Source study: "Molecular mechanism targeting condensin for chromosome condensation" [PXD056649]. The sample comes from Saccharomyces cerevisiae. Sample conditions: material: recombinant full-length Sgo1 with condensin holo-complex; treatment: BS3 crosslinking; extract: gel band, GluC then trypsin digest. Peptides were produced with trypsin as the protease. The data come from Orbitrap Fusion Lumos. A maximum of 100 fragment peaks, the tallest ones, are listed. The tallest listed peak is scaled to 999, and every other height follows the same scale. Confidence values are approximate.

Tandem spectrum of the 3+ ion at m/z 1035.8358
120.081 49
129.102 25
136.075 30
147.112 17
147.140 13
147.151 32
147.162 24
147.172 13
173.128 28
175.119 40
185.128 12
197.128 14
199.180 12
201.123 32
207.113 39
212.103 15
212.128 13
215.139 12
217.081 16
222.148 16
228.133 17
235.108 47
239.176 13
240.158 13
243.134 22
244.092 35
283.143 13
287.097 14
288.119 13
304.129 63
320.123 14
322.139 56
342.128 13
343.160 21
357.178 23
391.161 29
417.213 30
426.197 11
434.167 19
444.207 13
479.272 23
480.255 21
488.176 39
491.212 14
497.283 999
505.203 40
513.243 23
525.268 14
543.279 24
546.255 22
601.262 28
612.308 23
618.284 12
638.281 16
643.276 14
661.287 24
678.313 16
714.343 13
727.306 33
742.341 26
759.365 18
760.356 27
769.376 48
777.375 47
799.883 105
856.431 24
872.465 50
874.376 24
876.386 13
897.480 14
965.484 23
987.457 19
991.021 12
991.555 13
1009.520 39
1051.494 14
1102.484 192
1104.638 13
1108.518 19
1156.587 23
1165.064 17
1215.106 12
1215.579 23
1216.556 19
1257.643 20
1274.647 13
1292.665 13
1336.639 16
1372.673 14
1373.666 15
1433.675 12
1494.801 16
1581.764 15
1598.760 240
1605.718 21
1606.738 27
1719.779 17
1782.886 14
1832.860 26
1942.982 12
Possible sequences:
* SFSIENVLNGDFAIPEDTFHFIDPPQR (0.99)
Mods: none | Chemical formula: C142H205N35O44 | Theoretical neutral mass: 3104.4880 Da | Precursor mass error: -0.8 ppm | Intensity explained: 70% | Backbone bonds with an ion: 18 of 26 | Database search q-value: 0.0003 | Protein match: Dipeptidyl aminopeptidase A (STE13, P33894) | Protein positions: 164-190 | Precursor neutral mass: 3104.486 Da | Order not shown by the fragments: S1-F2, I4-N6, G10-D11, P15-E16, F21-I22, P24-Q26
Annotated peaks: 120.08 is immonium F, 173.13 is int SI-CO, 175.12 is y1, 185.13 is int AI, 201.12 is int SI, 207.11 is a2, 215.14 is int IE-CO, 217.08 is int DT, 228.13 is int LN, 235.11 is b2, 243.13 is int IE, 244.09 is int EN, 287.10 is int NGD, 304.13 is b3-H2O, 320.12 is int GDF, 322.14 is b3, 342.13 is int PED, 343.16 is int ENV, 357.18 is int IEN, 391.16 is int GDFA, 417.21 is b4-H2O, 434.17 is int NGDF, 444.21 is int SIEN, 479.27 is y4-H2O, 480.26 is y4-NH3, 497.28 is y4, 513.24 is int HFID, 546.26 is b5-H2O, 612.31 is y5, 661.29 is b6-NH3, 678.31 is b6, 727.31 is int PEDTFH, 742.34 is y12-H2O(2+), 759.37 is b7-H2O, 760.36 is b7-NH3, 777.38 is b7, 799.88 is y13(2+), 856.43 is y14(2+), 872.47 is y7, 965.48 is y16(2+), 1009.52 is y8, 1051.49 is y18(2+), 1108.52 is y19(2+), 1156.59 is y9, 1165.06 is y20(2+), 1257.64 is y10, 1372.67 is y11, 1373.67 is y11 13C, 1598.76 is y13, 1782.89 is y15